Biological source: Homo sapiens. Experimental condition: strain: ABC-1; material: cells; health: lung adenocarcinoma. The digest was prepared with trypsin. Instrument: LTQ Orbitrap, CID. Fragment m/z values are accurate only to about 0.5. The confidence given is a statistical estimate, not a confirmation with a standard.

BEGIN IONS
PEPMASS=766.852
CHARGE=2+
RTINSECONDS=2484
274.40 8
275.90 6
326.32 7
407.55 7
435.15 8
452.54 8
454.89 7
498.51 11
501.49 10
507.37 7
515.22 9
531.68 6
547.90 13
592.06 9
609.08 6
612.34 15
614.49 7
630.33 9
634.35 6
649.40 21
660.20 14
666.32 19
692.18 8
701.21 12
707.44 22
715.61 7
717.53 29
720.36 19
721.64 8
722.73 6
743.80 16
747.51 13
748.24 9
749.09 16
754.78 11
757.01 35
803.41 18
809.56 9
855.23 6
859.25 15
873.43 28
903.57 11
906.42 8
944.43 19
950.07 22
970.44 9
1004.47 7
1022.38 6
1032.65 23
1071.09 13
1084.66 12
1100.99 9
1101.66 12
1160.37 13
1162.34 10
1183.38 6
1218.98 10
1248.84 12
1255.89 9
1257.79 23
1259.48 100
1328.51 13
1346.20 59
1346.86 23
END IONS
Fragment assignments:
y6 630.33
y8 873.43
y9 944.43
y11 1162.34
b6 660.20
b10 1160.37
b11 1259.48
y6-H2O 612.34
y8-H2O 855.23
b12-H2O 1328.51
a9 1004.47
Peptide: ELQSMADQEQVSPA
Confidence: 99%
Modifications: none | Molecular formula: C62H101N17O26S | Theoretical neutral mass: 1531.6824 Da | Share of listed intensity explained: 25% | Protein: Pyrroline-5-carboxylate reductase 1, mitochondrial (PYCR1, P32322) | Protein positions: 267-280 | Observed mass: 1531.689 Da | Specificity: one end was not made by the enzyme | Residues whose order the peaks leave open: E1-Q3, S4-M5, D7-Q8, E9-Q10, S12-A14